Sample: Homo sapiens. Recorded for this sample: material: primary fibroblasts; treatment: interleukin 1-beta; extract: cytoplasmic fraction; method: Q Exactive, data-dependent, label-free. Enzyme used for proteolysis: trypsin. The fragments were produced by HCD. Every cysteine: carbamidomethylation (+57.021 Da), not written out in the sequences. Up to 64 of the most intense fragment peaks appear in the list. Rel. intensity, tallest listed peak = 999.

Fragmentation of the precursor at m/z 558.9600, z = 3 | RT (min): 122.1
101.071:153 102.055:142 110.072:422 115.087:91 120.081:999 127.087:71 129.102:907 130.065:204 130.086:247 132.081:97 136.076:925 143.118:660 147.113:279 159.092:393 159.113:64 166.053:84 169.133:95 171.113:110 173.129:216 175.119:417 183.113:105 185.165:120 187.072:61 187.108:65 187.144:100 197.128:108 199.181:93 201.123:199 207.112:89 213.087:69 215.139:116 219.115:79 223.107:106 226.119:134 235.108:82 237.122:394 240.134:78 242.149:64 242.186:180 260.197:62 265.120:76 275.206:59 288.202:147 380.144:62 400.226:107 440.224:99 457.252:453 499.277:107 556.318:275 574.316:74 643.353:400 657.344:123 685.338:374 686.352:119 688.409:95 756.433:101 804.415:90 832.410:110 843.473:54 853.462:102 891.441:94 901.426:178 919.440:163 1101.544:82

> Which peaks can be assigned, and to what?
175.119 -> y1+; 400.226 -> y3+; 457.252 -> y4+; 556.318 -> y5+; 643.353 -> y6+; 756.433 -> y7+; 843.473 -> y8+; 499.277 -> b4+; 685.338 -> b6+; 832.410 -> b7+; 919.440 -> b8+; 440.224 -> y4-NH3+; 901.426 -> b8-H2O+; 1101.544 -> b10-H2O+; 657.344 -> a6+; 804.415 -> a7+; 891.441 -> a8+; 101.071 -> imm Q; 102.055 -> imm E; 120.081 -> imm F; 159.092 -> imm W

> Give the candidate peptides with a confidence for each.
RGWVGEFSLSVGPQR (prob. 99%)

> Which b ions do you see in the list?
b4, b6, b7 and b8.

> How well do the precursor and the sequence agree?
Calculated m/z: 558.9619; error: -3.3 ppm.

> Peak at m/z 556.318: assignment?
The m/z 556.318 peak is y5+, meaning the last 5 residues (VGPQR), charge 1+.

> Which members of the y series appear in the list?
y1, y3, y4, y5, y6, y7 and y8.